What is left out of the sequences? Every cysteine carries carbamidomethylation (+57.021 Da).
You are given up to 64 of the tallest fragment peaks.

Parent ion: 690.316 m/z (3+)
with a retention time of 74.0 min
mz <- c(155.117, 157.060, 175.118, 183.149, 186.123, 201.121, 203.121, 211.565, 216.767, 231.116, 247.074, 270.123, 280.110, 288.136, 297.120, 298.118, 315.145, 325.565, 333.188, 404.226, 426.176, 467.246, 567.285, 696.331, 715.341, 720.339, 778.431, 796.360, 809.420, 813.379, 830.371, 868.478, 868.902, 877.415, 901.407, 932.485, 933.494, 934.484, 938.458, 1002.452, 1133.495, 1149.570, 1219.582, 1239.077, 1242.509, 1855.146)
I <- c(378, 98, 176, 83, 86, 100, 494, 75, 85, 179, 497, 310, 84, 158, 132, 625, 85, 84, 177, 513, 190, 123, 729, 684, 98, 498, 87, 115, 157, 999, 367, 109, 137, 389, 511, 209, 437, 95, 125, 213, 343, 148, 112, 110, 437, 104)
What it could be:
- EWQWSREEEIEYAASR 0.99
Modifications: none | Chemical formula: C91H129N25O31 | Matched intensity: 53% | Backbone bonds with an ion: 11 of 15 | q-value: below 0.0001 | Protein: Argininosuccinate synthase (argG, O34347) | Protein positions: 147-162 | Taxon: Bacillus subtilis | Measured neutral mass: 2067.926 Da
Interpreted peaks:
m/z 175.118: y1
m/z 288.136: a2
m/z 298.118: b2-H2O
m/z 315.145: internal-WQ
m/z 333.188: y3
m/z 404.226: y4
m/z 426.176: b3-H2O
m/z 567.285: y5
m/z 696.331: y6
m/z 720.339: y12++
m/z 809.420: y7
m/z 813.379: y13++
m/z 868.902: y14-NH3++
m/z 877.415: y14++
m/z 938.458: y8
m/z 1002.452: b7
m/z 1242.509: b9-H2O
Probable second peptide in the scan: MDMTADFSNYGK, 2+, precursor 690.28. Ions: b2 247.074, y6 715.341, y7 830.371, y8 901.407, y10 1133.495

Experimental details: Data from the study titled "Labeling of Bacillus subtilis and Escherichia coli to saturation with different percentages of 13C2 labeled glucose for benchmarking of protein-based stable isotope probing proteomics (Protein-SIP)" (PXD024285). Species in the dataset: Escherichia coli and Bacillus subtilis subsp. subtilis 6051-HGW. Sample conditions: strain: ATCC 6051; material: cells; medium: Bacillus minimal medium with glucose; treatment: glucose-2-13C labeling; dose: 0% 13C2 glucose (natural abundance). Proteins were proteolysed with trypsin. The measurements used Q Exactive Plus as the mass spectrometer and HCD for fragmentation.